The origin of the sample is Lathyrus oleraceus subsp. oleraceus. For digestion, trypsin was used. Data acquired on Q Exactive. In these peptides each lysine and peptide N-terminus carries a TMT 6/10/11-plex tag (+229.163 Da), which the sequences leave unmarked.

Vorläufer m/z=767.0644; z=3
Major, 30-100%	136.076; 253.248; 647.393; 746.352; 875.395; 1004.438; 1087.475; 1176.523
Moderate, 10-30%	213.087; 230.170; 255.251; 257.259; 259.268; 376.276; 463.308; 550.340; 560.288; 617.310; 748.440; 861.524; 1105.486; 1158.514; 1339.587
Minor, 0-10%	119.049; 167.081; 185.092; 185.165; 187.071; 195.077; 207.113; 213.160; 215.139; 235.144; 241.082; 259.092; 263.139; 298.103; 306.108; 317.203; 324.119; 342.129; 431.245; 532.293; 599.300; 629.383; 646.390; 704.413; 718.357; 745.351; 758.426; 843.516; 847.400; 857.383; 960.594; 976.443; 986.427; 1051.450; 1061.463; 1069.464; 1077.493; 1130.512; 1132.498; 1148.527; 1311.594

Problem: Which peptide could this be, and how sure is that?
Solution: SNEGEEETAYVLTPSSK
Conf.: 95%

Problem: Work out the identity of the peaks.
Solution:
| m/z | ion |
|---|---|
| 136.076 | imm. Y |
| 167.081 | internal PS-H2O |
| 185.092 | internal PS |
| 185.165 | internal VL-CO |
| 187.071 | internal EG |
| 213.160 | internal VL |
| 215.139 | internal LT |
| 230.170 | tag ion |
| 235.144 | internal YV-CO |
| 241.082 | internal EE-H2O |
| 259.092 | internal EE |
| 263.139 | internal YV |
| 317.203 | b1 |
| 376.276 | y1 |
| 431.245 | b2 |
| 463.308 | y2 |
| 532.293 | a3 |
| 550.340 | y3 |
| 560.288 | b3 |
| 599.300 | b4-H2O |
| 617.310 | b4 |
| 629.383 | y4-H2O |
| 647.393 | y4 |
| 718.357 | a5 |
| 746.352 | b5 |
| 748.440 | y5 |
| 843.516 | y6-H2O |
| 847.400 | a6 |
| 857.383 | b6-H2O |
| 861.524 | y6 |
| 875.395 | b6 |
| 960.594 | y7 |
| 976.443 | a7 |
| 986.427 | b7-H2O |
| 1004.438 | b7 |
| 1077.493 | a8 |
| 1087.475 | b8-H2O |
| 1105.486 | b8 |
| 1148.527 | a9 |
| 1158.514 | b9-H2O |
| 1176.523 | b9 |
| 1311.594 | a10 |
| 1339.587 | b10 |

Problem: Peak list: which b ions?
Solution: b1, b2, b3, b4, b5, b6, b7, b8, b9 and b10.

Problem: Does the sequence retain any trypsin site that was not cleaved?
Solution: It has none.

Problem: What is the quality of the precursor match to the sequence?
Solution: Calculation gives m/z 767.0617, hence an error of +3.5 ppm.

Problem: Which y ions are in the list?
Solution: y1, y2, y3, y4, y5, y6 and y7.